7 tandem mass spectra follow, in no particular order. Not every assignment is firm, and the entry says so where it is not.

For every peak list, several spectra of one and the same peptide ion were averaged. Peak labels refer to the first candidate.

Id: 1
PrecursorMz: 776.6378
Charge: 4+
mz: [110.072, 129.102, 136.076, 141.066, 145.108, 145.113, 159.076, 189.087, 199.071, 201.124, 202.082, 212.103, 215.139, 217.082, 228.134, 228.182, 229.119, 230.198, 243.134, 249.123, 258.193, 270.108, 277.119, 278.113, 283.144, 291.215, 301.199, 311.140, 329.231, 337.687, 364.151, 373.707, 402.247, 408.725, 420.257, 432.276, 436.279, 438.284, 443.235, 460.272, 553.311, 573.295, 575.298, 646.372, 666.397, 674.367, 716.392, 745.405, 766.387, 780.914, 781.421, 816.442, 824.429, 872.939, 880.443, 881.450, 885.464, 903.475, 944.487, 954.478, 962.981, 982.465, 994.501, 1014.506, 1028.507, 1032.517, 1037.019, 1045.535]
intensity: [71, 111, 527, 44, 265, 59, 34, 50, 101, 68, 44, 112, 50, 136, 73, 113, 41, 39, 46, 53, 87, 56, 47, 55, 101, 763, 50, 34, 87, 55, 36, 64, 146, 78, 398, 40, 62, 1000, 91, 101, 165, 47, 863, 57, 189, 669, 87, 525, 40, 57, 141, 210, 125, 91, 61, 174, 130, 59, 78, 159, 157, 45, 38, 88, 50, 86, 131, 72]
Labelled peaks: 291.215 = y1; 438.284 = y2; 553.311 = y3; 666.397 = y4; 781.421 = y5; 944.487 = y6; 1045.535 = y7; 716.392 = y9++; 780.914 = y10++; 824.429 = y11++; 881.450 = y12++; 962.981 = y13++; 258.193 = b1; 329.231 = b2; 460.272 = b3; 575.298 = b4; 674.367 = b5; 745.405 = b6; 816.442 = b7; 903.475 = b8; 1032.517 = b9; 1028.507 = y7-NH3; 872.939 = y12-NH3++; 885.464 = b8-H2O; 1014.506 = b9-H2O; 230.198 = a1; 432.276 = a3; 646.372 = a5; 141.066 = int AS-H2O; 159.076 = int AS; 189.087 = int SE-CO; 199.071 = int SE-H2O; 201.124 = int DL-CO; 202.082 = int NS; 217.082 = int SE; 229.119 = int DL; 249.123 = int EF-CO; 277.119 = int EF; 278.113 = int YN; 283.144 = int FY-CO; 311.140 = int FY; 364.151 = int SEF; 136.076 = immonium Y; 145.108 = tag ion
Match: (+144.10)-IAMDVAASEFYNSENK(+144.10)TYDLDFK(+144.10)
Estimated probability: 0.99
Formula: C131[13C]9H211N30[15N]3O44S
Organism: Plasmodium falciparum
Residues the ladder does not order: N15-K16

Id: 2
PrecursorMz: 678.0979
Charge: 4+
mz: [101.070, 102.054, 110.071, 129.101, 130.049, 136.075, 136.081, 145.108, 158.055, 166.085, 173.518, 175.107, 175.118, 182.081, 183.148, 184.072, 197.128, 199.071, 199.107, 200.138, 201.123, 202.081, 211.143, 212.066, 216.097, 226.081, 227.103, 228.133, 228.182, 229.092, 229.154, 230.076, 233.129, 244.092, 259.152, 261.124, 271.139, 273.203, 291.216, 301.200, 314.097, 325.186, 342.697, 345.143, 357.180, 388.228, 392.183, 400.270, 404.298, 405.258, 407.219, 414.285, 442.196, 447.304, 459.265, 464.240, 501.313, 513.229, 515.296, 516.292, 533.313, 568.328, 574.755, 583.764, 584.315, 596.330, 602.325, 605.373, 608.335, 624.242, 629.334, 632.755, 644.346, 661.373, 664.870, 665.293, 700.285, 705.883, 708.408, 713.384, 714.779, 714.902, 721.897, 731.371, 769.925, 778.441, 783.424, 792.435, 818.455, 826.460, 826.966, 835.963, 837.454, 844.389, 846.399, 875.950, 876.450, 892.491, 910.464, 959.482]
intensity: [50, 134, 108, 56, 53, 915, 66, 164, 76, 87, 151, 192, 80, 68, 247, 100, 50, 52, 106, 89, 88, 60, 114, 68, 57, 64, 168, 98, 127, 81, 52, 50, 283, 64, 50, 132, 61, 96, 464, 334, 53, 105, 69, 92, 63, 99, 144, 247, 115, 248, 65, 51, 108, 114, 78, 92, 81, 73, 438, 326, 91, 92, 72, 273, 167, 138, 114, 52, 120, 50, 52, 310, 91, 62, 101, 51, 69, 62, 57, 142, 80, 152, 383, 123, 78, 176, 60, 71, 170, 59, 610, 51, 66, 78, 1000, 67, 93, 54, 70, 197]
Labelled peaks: 291.216 = y1; 405.258 = y2; 533.313 = y3; 661.373 = y4; 875.950 = y13++; 301.200 = b2; 400.270 = b3; 515.296 = b4; 602.325 = b5; 731.371 = b6; 846.399 = b7; 959.482 = b8; 388.228 = y2-NH3; 516.292 = y3-NH3; 644.346 = y4-NH3; 608.335 = y9-H3PO4++; 664.870 = y10-H3PO4++; 721.897 = y11-H3PO4++; 778.441 = y12-H3PO4++; 826.966 = y13-H3PO4++; 876.450 = b15-NH3++; 273.203 = a2; 183.148 = int LP-CO; 200.138 = int LN-CO; 201.123 = int IS; 211.143 = int LP; 228.133 = int LN; 325.186 = int PLN; 101.070 = immonium Q; 102.054 = immonium E; 145.108 = tag ion
Match: (+144.10)-GVVDSEDLPLNISRES(+79.97)LQQNK(+144.10)
Estimated probability: 0.55
Next best: (+144.10)-GVVDSEDLPLNIS(+79.97)RESLQQNK(+144.10) (0.45)
The fragments leave the site open.

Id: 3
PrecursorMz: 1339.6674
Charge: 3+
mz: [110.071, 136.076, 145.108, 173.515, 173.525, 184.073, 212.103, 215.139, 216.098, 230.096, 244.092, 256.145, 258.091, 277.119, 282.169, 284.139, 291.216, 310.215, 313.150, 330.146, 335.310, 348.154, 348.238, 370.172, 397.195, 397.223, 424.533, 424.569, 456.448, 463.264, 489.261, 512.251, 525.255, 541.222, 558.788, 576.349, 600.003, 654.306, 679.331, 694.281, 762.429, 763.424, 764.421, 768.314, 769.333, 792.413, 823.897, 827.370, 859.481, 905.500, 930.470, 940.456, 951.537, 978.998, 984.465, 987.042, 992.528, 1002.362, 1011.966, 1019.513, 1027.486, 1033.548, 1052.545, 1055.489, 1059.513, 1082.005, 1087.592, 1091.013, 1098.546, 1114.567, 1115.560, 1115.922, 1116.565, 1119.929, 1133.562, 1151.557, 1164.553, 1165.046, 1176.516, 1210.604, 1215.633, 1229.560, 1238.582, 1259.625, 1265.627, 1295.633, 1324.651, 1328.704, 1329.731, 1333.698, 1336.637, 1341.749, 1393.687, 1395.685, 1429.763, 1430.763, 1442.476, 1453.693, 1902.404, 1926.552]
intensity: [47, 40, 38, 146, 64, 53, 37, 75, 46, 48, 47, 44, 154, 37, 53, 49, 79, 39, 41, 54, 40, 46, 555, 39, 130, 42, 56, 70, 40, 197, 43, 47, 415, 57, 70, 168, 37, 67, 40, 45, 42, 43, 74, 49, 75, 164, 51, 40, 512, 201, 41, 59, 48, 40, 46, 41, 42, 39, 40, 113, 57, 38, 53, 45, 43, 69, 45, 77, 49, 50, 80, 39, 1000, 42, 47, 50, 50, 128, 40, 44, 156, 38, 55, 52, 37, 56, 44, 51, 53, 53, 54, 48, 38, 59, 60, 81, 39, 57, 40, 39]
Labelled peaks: 291.216 = y1; 348.238 = y2; 463.264 = y3; 576.349 = y4; 762.429 = y5; 859.481 = y6; 1019.513 = y7; 1116.565 = y8; 558.788 = y8++; 1215.633 = y9; 1429.763 = y11; 282.169 = b1; 397.195 = b2; 525.255 = b3; 679.331 = b5; 792.413 = b6; 905.500 = b7; 992.528 = b8; 1210.604 = b10; 1324.651 = b11; 1395.685 = b12; 1091.013 = b20++; 1164.553 = b21++; 1098.546 = y8-H2O; 763.424 = y12-NH3++; 823.897 = b15-NH3++; 1082.005 = b20-H2O++; 1229.560 = b22-NH3++; 1336.637 = b24-NH3++; 764.421 = a6; 212.103 = int PN; 215.139 = int IT; 216.098 = int NT; 230.096 = int PC(+57.02)-CO; 244.092 = int DQ; 256.145 = int PW-CO; 258.091 = int PC(+57.02); 284.139 = int PW; 310.215 = int LVP; 313.150 = int PNT; 330.146 = int NTN; 348.154 = int LSM(+15.99); 370.172 = int GPNT; 397.223 = int PWL; 512.251 = int PWLD; 541.222 = int PC(+57.02)PW; 654.306 = int PC(+57.02)PWL; 769.333 = int PC(+57.02)PWLD; 110.071 = immonium H; 145.108 = tag ion; 1165.046 = b21++ isotope; 1430.763 = y11 isotope
Match: (+144.10)-HDQPGLLSM(+15.99)ANAGPNTNSSQFFITLVPC(+57.02)PWLDGK(+144.10)
Estimated probability: 0.99
Formula: C173[13C]6H274N46[15N]2O53S2
Residues the ladder does not order: P4-G5, M9-A10, G13-Q20, F22-I23, T24-L25

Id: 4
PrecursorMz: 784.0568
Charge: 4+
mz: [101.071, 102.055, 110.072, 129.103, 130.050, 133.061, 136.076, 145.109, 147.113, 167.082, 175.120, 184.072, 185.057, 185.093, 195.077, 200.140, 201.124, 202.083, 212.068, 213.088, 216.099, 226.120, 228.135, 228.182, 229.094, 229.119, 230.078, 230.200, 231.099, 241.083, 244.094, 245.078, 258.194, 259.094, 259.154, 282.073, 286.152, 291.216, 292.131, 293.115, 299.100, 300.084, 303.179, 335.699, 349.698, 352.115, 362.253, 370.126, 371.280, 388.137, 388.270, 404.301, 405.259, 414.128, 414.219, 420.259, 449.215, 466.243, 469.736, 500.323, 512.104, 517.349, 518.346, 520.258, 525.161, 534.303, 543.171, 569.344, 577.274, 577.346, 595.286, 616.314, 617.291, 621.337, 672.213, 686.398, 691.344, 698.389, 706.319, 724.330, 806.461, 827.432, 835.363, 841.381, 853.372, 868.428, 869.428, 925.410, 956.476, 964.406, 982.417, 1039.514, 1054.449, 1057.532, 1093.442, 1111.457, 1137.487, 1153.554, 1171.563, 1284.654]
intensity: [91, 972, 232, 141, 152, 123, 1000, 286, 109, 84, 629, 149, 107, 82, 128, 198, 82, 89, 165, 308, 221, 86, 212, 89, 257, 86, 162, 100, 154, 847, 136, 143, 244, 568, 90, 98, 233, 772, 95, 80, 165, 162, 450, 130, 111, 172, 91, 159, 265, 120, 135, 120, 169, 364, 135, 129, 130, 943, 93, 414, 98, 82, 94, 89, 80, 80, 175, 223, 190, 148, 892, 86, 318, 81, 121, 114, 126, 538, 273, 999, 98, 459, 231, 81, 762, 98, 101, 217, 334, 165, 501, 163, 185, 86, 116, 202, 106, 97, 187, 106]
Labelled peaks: 175.120 = y1; 303.179 = y2; 466.243 = y3; 595.286 = y4; 724.330 = y5; 853.372 = y6; 982.417 = y7; 1111.457 = y8; 258.194 = b1; 371.280 = b2; 500.323 = b3; 925.410 = b6; 1054.449 = b7; 286.152 = y2-NH3; 449.215 = y3-NH3; 577.274 = y4-H2O; 706.319 = y5-H2O; 835.363 = y6-H2O; 964.406 = y7-H2O; 1093.442 = y8-H2O; 569.344 = b4-H3PO4; 698.389 = b5-H3PO4; 827.432 = b6-H3PO4; 956.476 = b7-H3PO4; 1057.532 = b8-H3PO4; 1137.487 = b8-H2O; 1171.563 = b9-H3PO4; 1284.654 = b10-H3PO4; 230.200 = a1; 200.140 = int NI-CO; 213.088 = int ET-H2O; 216.099 = int TN; 228.135 = int NI; 231.099 = int ET; 241.083 = int EE-H2O; 245.078 = int DE; 259.094 = int EE; 292.131 = int YQ; 293.115 = int EY; 370.126 = int EEE-H2O; 388.137 = int EEE; 512.104 = int NS(+79.97)DD; 101.071 = immonium Q; 102.055 = immonium E; 136.076 = immonium Y; 145.109 = tag ion
Match: (+144.10)-IIES(+79.97)EEETNINS(+79.97)DDEEEEEEYQR
Estimated probability: 0.98
Formula: C118[13C]3H187N30[15N]O62P2
Residues the ladder does not order: S4-E6, T8-E15

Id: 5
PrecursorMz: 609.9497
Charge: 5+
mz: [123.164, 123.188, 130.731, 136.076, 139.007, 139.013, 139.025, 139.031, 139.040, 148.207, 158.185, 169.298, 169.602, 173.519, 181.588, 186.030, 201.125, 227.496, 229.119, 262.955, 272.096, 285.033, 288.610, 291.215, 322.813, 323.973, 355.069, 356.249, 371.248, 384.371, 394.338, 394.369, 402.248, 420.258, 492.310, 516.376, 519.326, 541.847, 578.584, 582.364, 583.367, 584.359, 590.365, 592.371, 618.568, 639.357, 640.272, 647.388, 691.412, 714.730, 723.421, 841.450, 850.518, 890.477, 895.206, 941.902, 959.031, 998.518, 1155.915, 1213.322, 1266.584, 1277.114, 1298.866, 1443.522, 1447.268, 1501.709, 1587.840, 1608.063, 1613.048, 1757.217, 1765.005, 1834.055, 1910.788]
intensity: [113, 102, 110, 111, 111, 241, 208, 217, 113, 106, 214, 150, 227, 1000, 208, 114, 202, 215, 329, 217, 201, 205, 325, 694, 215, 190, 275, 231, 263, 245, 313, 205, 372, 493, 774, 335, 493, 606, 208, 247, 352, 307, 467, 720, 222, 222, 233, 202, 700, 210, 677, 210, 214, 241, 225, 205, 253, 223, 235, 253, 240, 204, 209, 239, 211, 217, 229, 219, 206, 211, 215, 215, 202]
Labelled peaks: 291.215 = y1; 420.258 = y2; 519.326 = y3; 590.365 = y4; 691.412 = y5; 516.376 = b2; 371.248 = b4++; 492.310 = b6++; 541.847 = b7++; 592.371 = b8++; 723.421 = b10++; 402.248 = y2-H2O; 583.367 = b8-H2O++
Match: (+144.10)-K(+144.10)VPQIEVTFDIDANGILNVTAVEK(+144.10)
Estimated probability: 0.90
Formula: C129[13C]9H229N32[15N]3O41
Residues the ladder does not order: K1-V2, P3-Q4, I5-E6, F9-D10, I11-V19

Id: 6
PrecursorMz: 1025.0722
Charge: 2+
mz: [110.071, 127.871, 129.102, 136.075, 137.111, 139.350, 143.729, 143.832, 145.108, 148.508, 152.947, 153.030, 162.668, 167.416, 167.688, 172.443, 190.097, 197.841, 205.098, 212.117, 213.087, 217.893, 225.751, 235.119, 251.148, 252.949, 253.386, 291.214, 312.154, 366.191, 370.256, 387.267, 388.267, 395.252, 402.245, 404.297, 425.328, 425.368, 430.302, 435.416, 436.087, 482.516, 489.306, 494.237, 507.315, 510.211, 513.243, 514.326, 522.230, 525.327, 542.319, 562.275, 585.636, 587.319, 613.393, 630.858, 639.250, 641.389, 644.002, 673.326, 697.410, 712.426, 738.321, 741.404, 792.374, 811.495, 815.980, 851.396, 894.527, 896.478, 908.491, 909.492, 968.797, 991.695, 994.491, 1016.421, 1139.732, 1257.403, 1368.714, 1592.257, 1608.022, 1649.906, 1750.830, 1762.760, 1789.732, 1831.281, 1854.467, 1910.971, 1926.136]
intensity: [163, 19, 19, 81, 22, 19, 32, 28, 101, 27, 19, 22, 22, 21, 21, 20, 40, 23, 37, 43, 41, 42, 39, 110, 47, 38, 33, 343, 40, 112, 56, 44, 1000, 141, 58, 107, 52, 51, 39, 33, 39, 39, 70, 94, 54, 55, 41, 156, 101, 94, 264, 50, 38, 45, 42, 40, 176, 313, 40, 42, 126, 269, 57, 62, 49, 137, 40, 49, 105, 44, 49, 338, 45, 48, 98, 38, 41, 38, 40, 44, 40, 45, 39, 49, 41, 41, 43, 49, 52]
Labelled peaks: 291.214 = y1; 388.267 = y2; 525.327 = y3; 697.410 = y5; 909.492 = y7; 896.478 = y15++; 395.252 = b2; 542.319 = b3; 641.389 = b4; 712.426 = b5; 811.495 = b6; 370.256 = y2-H2O; 507.315 = y3-H2O; 894.527 = b7-H2O; 514.326 = a3; 613.393 = a4; 213.087 = int DP; 235.119 = int HP; 522.230 = int PDTAH; 110.071 = immonium H; 145.108 = tag ion
Match: (+144.10)-LHFVAVTLDPDTAHPK(+144.10)
Estimated probability: 0.99
Formula: C89[13C]6H149N23[15N]2O25
Residues the ladder does not order: T7-D9, P10-D11, T12-A13

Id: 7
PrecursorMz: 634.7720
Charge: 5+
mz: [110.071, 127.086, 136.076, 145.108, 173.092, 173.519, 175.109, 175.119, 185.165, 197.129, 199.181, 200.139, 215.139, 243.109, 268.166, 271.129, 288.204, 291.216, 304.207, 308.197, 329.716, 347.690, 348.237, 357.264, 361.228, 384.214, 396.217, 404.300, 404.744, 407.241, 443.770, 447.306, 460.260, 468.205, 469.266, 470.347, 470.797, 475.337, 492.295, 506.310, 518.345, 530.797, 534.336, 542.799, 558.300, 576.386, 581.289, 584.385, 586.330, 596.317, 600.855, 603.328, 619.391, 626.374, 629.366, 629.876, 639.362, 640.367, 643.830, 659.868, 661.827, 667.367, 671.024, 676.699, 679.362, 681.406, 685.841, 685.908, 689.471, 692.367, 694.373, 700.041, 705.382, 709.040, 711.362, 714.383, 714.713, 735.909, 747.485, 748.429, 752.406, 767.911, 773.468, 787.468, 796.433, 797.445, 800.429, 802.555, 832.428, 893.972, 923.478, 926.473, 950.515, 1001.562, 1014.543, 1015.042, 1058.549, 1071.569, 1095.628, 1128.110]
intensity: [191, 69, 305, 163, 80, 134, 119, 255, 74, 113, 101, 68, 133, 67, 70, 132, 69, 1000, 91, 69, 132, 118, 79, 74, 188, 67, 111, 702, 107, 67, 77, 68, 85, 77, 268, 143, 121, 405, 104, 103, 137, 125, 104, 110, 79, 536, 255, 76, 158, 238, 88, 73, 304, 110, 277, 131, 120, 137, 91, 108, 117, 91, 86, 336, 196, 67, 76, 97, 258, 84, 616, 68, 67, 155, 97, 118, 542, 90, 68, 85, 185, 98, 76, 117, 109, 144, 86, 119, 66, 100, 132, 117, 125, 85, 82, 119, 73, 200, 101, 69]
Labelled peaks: 291.216 = y1; 404.300 = y2; 475.337 = y3; 576.386 = y4; 689.471 = y5; 802.555 = y6; 357.264 = b2; 470.347 = b3; 304.207 = b4++; 361.228 = b5++; 404.744 = b6++; 469.266 = b7++; 542.799 = b8++; 643.830 = b10++; 558.300 = b12+++; 893.972 = b13++; 596.317 = b13+++; 950.515 = b14++; 1014.543 = b15++; 676.699 = b15+++; 1071.569 = b16++; 714.713 = b16+++; 1128.110 = b17++; 752.406 = b17+++; 460.260 = b7-H2O++; 173.092 = int TA; 197.129 = int LT-H2O; 215.139 = int LT; 243.109 = int QN; 110.071 = immonium H; 145.108 = tag ion; 1015.042 = b15++ isotope
Match: (+144.10)-IVLHNSEFSDNK(+144.10)NLQNLLILTAIK(+144.10)
Estimated probability: 0.99
Formula: C135[13C]9H241N36[15N]3O40
Residues the ladder does not order: I1-V2, S9-D10, N11-K12

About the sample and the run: organism=Plasmodium falciparum. Fragmentation mode: HCD.